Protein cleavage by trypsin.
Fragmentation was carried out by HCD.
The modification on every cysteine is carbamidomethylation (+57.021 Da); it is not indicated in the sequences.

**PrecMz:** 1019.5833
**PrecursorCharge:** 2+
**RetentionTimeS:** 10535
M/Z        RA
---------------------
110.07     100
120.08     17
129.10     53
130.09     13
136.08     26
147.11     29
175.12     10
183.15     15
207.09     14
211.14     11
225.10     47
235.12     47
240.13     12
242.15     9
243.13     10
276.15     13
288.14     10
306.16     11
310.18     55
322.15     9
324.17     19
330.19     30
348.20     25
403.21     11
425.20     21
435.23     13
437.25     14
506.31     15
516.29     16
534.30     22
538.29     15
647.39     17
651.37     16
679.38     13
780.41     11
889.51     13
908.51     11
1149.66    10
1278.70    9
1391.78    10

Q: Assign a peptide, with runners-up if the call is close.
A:
  LPHSVLLEIQKELLDYK: 99%

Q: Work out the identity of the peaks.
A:
* 110.07 = immonium H
* 129.10 = y1-H2O
* 130.09 = y1-NH3
* 136.08 = immonium Y
* 147.11 = y1
* 183.15 = a2
* 207.09 = int(HS-H2O)
* 211.14 = b2
* 225.10 = int(HS)
* 235.12 = int(PH)
* 242.15 = int(IQ)
* 243.13 = int(LE)
* 306.16 = int(HSV-H2O)
* 310.18 = y2
* 322.15 = int(PHS)
* 324.17 = int(HSV)
* 330.19 = b3-H2O
* 348.20 = b3
* 425.20 = y3
* 435.23 = b4
* 437.25 = int(HSVL)
* 506.31 = a5
* 516.29 = b5-H2O
* 534.30 = b5
* 538.29 = y4
* 647.39 = b6
* 651.37 = y5
* 780.41 = y6
* 889.51 = b8
* 908.51 = y7
* 1149.66 = y9
* 1278.70 = y10
* 1391.78 = y11